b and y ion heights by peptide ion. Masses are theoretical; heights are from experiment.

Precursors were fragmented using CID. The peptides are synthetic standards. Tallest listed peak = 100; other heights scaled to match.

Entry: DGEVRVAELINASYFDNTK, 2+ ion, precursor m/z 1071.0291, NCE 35
  362.203 Th, 10 y3
  477.230 Th, 5 y4
  557.268 Th, 4 b5
  624.299 Th, 10 y5
  634.336 Th, 2 b12²⁺
  656.336 Th, 2 b6
  677.852 Th, 3 b13²⁺
  707.846 Th, 2 y12²⁺
  727.373 Th, 7 b7
  787.362 Th, 8 y6
  856.416 Th, 24 b8
  870.949 Th, 3 y15²⁺
  874.394 Th, 17 y7
  920.484 Th, 48 y16²⁺
  945.431 Th, 6 y8
  969.500 Th, 13 b9
  985.005 Th, 8 y17²⁺
  997.976 Th, 6 b18²⁺
  1013.516 Th, 100 y18²⁺
  1059.474 Th, 21 y9
  1082.584 Th, 12 b10
  1172.558 Th, 13 y10
  1196.627 Th, 15 b11
  1267.664 Th, 18 b12
  1285.642 Th, 14 y11
  1354.696 Th, 12 b13
  1414.685 Th, 2 y12
  1485.722 Th, 6 y13
  1517.759 Th, 16 b14
  1584.790 Th, 3 y14
  1664.828 Th, 13 b15
  1740.891 Th, 2 y15
  1779.855 Th, 28 b16
  1893.898 Th, 7 b17
  1994.945 Th, 2 b18

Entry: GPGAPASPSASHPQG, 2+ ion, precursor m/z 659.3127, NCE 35
  212.103 Th, 3 b3
  283.140 Th, 26 b4
  301.151 Th, 11 y3
  380.193 Th, 2 b5
  390.685 Th, 1 y8²⁺
  434.201 Th, 2 y9²⁺
  438.210 Th, 1 y4
  451.230 Th, 6 b6
  509.241 Th, 7 b12²⁺
  518.246 Th, 42 y11²⁺
  525.242 Th, 2 y5
  538.262 Th, 7 b7
  553.765 Th, 5 y12²⁺
  557.767 Th, 5 b13²⁺
  582.276 Th, 2 y13²⁺
  596.279 Th, 2 y6
  621.797 Th, 7 b14²⁺
  630.802 Th, 3 y14²⁺
  635.315 Th, 1 b8
  683.311 Th, 1 y7
  780.363 Th, 30 y8
  793.384 Th, 1 b10
  867.396 Th, 16 y9
  880.416 Th, 3 b11
  938.433 Th, 5 y10
  1017.475 Th, 17 b12
  1035.485 Th, 100 y11
  1163.544 Th, 2 y13

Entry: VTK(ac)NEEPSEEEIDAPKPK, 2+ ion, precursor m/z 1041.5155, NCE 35
  371.229 Th, 1 b3
  372.261 Th, 2 y3
  469.313 Th, 10 y4
  485.272 Th, 2 b4
  540.350 Th, 33 y5
  614.314 Th, 6 b5
  655.377 Th, 11 y6
  670.341 Th, 1 y12²⁺
  743.357 Th, 11 b6
  768.461 Th, 8 y7
  799.383 Th, 1 y14²⁺
  855.889 Th, 1 b15²⁺
  856.405 Th, 4 y15²⁺
  897.504 Th, 7 y8
  927.442 Th, 2 b8
  941.457 Th, 23 y16²⁺
  968.463 Th, 1 b17²⁺
  991.981 Th, 8 y17²⁺
  1026.547 Th, 11 y9
  1056.484 Th, 2 b9
  1155.589 Th, 4 y10
  1185.527 Th, 3 b10
  1242.621 Th, 4 y11
  1314.570 Th, 2 b11
  1339.674 Th, 100 y12
  1427.654 Th, 4 b12
  1468.717 Th, 18 y13
  1542.681 Th, 16 b13
  1597.759 Th, 9 y14
  1613.718 Th, 5 b14
  1711.802 Th, 10 y15
  1838.865 Th, 1 b16

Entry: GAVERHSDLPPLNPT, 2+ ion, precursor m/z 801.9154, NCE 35
  331.161 Th, 3 y3
  513.278 Th, 2 b5
  531.770 Th, 7 b10²⁺
  541.298 Th, 4 y5
  580.296 Th, 4 b11²⁺
  636.838 Th, 15 b12²⁺
  638.351 Th, 75 y6
  650.337 Th, 4 b6
  688.352 Th, 2 y12²⁺
  693.860 Th, 68 b13²⁺
  737.369 Th, 7 b7
  742.386 Th, 10 b14²⁺
  751.435 Th, 7 y7
  852.396 Th, 18 b8
  965.480 Th, 100 b9
  1062.533 Th, 8 b10
  1090.553 Th, 2 y10
  1272.670 Th, 12 b12
  1386.712 Th, 13 b13

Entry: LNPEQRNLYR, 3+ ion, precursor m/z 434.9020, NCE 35
  228.134 Th, 11 b2
  425.238 Th, 1 y6²⁺
  538.286 Th, 100 y8²⁺
  595.307 Th, 2 y9²⁺

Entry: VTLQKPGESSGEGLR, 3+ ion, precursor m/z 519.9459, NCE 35
  173.116 Th, 3 y3²⁺
  201.123 Th, 6 b2
  345.224 Th, 1 y3
  353.180 Th, 1 y7²⁺
  442.266 Th, 2 b4
  470.759 Th, 2 b9²⁺
  474.267 Th, 1 y4
  494.738 Th, 3 y10²⁺
  514.275 Th, 24 b10²⁺
  531.289 Th, 4 y5
  558.786 Th, 9 y11²⁺
  618.321 Th, 1 y6
  622.815 Th, 16 y12²⁺
  679.357 Th, 100 y13²⁺
  705.353 Th, 2 y7
  729.881 Th, 23 y14²⁺

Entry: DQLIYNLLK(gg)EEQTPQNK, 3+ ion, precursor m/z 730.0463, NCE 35
  244.093 Th, 16 b2
  261.156 Th, 2 y2
  294.161 Th, 4 y5²⁺
  357.177 Th, 20 b3
  358.190 Th, 4 y6²⁺
  422.712 Th, 1 y7²⁺
  470.261 Th, 11 b4
  486.267 Th, 15 y4
  587.315 Th, 8 y5
  608.340 Th, 17 b9²⁺
  633.324 Th, 5 b5
  664.844 Th, 6 y10²⁺
  672.862 Th, 4 b10²⁺
  715.373 Th, 6 y6
  721.386 Th, 6 y11²⁺
  747.367 Th, 1 b6
  778.407 Th, 9 y12²⁺
  801.412 Th, 4 b12²⁺
  844.416 Th, 8 y7
  851.936 Th, 10 b13²⁺
  860.451 Th, 100 b7
  900.462 Th, 1 b14²⁺
  916.481 Th, 64 y14²⁺
  964.492 Th, 7 b15²⁺
  973.458 Th, 42 y8
  973.535 Th, 82 b8
  1021.513 Th, 4 b16²⁺
  1215.673 Th, 4 b9

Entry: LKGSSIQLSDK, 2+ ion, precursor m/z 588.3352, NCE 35
  242.186 Th, 13 b2
  262.140 Th, 3 y2
  299.208 Th, 1 b3
  349.172 Th, 6 y3
  386.240 Th, 2 b4
  439.235 Th, 1 y8²⁺
  457.769 Th, 2 b9²⁺
  462.256 Th, 6 y4
  473.272 Th, 4 b5
  515.282 Th, 4 b10²⁺
  531.793 Th, 52 y10²⁺
  703.398 Th, 5 y6
  714.414 Th, 4 b7
  790.430 Th, 8 y7
  827.499 Th, 5 b8
  877.463 Th, 9 y8
  914.531 Th, 3 b9
  934.484 Th, 100 y9
  1029.557 Th, 7 b10

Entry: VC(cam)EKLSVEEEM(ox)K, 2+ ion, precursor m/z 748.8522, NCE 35
  260.106 Th, 4 b2
  294.148 Th, 4 y2
  389.149 Th, 9 b3
  423.191 Th, 3 y3
  517.244 Th, 7 b4
  552.233 Th, 9 y4
  554.781 Th, 1 y9²⁺
  602.282 Th, 4 b10²⁺
  619.303 Th, 4 y10²⁺
  630.328 Th, 19 b5
  681.276 Th, 15 y5
  699.318 Th, 15 y11²⁺
  717.360 Th, 100 b6
  780.344 Th, 9 y6
  816.428 Th, 7 b7
  867.376 Th, 37 y7
  945.471 Th, 7 b8
  980.461 Th, 24 y8
  1074.514 Th, 7 b9
  1108.555 Th, 9 y9
  1203.556 Th, 10 b10
  1237.598 Th, 10 y10
  1350.592 Th, 4 b11

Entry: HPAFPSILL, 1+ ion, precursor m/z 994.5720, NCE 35
  358.270 Th, 1 y3
  445.302 Th, 4 y4
  453.224 Th, 21 b4
  542.355 Th, 80 y5
  550.277 Th, 1 b5
  637.309 Th, 1 b6
  689.423 Th, 73 y6
  750.393 Th, 30 b7
  760.460 Th, 38 y7
  857.513 Th, 100 y8
  863.477 Th, 57 b8

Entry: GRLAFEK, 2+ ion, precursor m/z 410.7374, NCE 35
  147.113 Th, 18 y1
  214.130 Th, 3 b2
  276.155 Th, 5 y2
  327.214 Th, 2 b3
  382.227 Th, 4 y6²⁺
  398.251 Th, 10 b4
  423.224 Th, 4 y3
  494.261 Th, 4 y4
  545.319 Th, 32 b5
  607.345 Th, 8 y5
  674.362 Th, 100 b6

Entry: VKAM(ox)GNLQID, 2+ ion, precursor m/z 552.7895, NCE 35
  228.171 Th, 5 b2
  247.129 Th, 26 y2
  365.699 Th, 2 b7²⁺
  375.187 Th, 10 y3
  429.729 Th, 20 b8²⁺
  446.243 Th, 25 b4
  486.271 Th, 100 b9²⁺
  488.271 Th, 10 y4
  503.265 Th, 7 b5
  602.314 Th, 2 y5
  617.308 Th, 7 b6
  659.336 Th, 8 y6
  730.392 Th, 18 b7
  806.371 Th, 3 y7
  858.450 Th, 100 b8
  877.408 Th, 11 y8
  971.534 Th, 3 b9

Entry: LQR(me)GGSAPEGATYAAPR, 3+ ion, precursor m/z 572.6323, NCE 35
  175.119 Th, 3 y1
  272.172 Th, 20 y2
  289.158 Th, 2 y5²⁺
  307.174 Th, 1 b6²⁺
  339.682 Th, 7 y6²⁺
  343.209 Th, 55 y3
  375.201 Th, 2 y7²⁺
  391.219 Th, 10 b8²⁺
  403.711 Th, 1 y8²⁺
  412.267 Th, 2 b3
  414.246 Th, 80 y4
  455.741 Th, 50 b9²⁺
  484.251 Th, 20 b10²⁺
  516.759 Th, 100 y10²⁺
  519.770 Th, 72 b11²⁺
  526.310 Th, 2 b5
  552.278 Th, 9 y11²⁺
  577.309 Th, 19 y5
  595.794 Th, 2 y12²⁺
  613.342 Th, 4 b6
  651.826 Th, 37 b13²⁺
  652.815 Th, 20 y14²⁺
  678.357 Th, 86 y6
  684.379 Th, 98 b7
  687.344 Th, 46 b14²⁺
  722.863 Th, 23 b15²⁺
  737.873 Th, 2 y15²⁺
  749.394 Th, 11 y7
  771.389 Th, 1 b16²⁺
  801.903 Th, 1 y16²⁺
  806.416 Th, 25 y8
  910.474 Th, 11 b9
  935.458 Th, 4 y9
  967.496 Th, 5 b10
  1032.511 Th, 5 y10
  1038.533 Th, 7 b11
  1139.580 Th, 2 b12